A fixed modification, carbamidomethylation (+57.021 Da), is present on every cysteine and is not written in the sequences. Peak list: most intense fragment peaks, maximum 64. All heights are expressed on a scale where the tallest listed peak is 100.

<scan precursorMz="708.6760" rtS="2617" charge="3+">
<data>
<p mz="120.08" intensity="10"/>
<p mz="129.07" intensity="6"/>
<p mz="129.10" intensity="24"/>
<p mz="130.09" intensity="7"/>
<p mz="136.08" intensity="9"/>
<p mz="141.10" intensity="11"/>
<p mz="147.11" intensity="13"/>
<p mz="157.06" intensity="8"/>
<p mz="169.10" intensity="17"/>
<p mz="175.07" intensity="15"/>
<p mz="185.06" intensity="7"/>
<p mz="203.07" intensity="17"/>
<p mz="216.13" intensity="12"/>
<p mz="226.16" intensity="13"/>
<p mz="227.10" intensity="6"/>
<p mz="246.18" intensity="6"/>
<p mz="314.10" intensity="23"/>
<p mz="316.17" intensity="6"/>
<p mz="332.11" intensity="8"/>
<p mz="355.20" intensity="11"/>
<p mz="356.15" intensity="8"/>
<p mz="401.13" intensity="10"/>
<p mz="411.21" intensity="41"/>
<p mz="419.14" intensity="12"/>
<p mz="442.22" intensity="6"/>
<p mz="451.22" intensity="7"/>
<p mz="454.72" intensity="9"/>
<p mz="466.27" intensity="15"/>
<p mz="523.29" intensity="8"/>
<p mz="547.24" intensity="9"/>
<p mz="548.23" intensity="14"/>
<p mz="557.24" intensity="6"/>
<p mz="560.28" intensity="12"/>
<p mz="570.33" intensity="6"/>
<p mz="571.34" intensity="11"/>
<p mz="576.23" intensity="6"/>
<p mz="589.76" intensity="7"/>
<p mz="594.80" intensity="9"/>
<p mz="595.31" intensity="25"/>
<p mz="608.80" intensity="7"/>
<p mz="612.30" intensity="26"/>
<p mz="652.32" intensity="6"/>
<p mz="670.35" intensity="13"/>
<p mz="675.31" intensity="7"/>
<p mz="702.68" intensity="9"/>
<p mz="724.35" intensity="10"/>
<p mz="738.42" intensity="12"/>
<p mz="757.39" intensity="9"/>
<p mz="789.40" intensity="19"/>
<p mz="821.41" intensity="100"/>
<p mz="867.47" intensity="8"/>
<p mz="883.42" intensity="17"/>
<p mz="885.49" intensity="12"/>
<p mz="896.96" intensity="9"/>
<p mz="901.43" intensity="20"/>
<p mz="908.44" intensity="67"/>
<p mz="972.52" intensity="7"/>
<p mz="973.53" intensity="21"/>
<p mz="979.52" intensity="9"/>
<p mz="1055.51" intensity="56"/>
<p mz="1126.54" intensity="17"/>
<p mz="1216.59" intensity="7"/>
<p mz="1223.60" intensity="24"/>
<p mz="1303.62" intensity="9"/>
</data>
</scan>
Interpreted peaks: y1 at 147.11; y2 at 246.18; y4 at 466.27; y5 at 595.31; y6 at 724.35; y7 at 821.41; y7(2+) at 411.21; y8 at 908.44; y8(2+) at 454.72; y9 at 1055.51; y10 at 1126.54; y11 at 1223.60; y11(2+) at 612.30; y14(2+) at 789.40; y16(2+) at 896.96; b2 at 203.07; b3 at 332.11; b4 at 419.14; b5 at 547.24; b8 at 901.43; b8(2+) at 451.22; b11 at 1216.59; b11(2+) at 608.80; b12 at 1303.62; b12(2+) at 652.32; y1-18 at 129.10; y1-17 at 130.09; b2-18 at 185.06; b3-18 at 314.10; b4-18 at 401.13; b8-18 at 883.42; a2 at 175.07; prec-18(3+) at 702.68; internal PA-28 at 141.10; internal PA at 169.10; internal SK at 216.13; internal KP at 226.16; internal EP at 227.10; internal PAF at 316.17; internal PKE at 355.20; internal PEE at 356.15; internal PKEPA at 523.29; internal PEEGY at 576.23; internal PEEGYV at 675.31; imm. F at 120.08; imm. Y at 136.08
Likeliest peptide: N[Deamidated]SESKPKEPAFSPEEGYVK - 0.98
Formula: C94H142N22O34 | Calculated mass: 2123.0059 Da | Matched intensity: 81% | Backbone bonds with an ion: 14 of 18 | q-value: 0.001 | Source protein: Echinoderm microtubule-associated protein-like 1 (Eml1, Q05BC3) | Location: 169-187 | Species: Mus musculus | Precursor neutral mass: 2123.006 Da

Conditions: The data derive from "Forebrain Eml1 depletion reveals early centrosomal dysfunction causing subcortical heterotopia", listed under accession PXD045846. The sample originates from Mus musculus. The sample: strain: Neuro2A; material: cells; genotype: BioID-EML1 T243A mutant; treatment: biotin; dose: 0.05 mM; extract: streptavidin pull-down of biotinylated proteins. Peptides were generated by digestion with trypsin. Data were collected with HCD fragmentation on Q Exactive.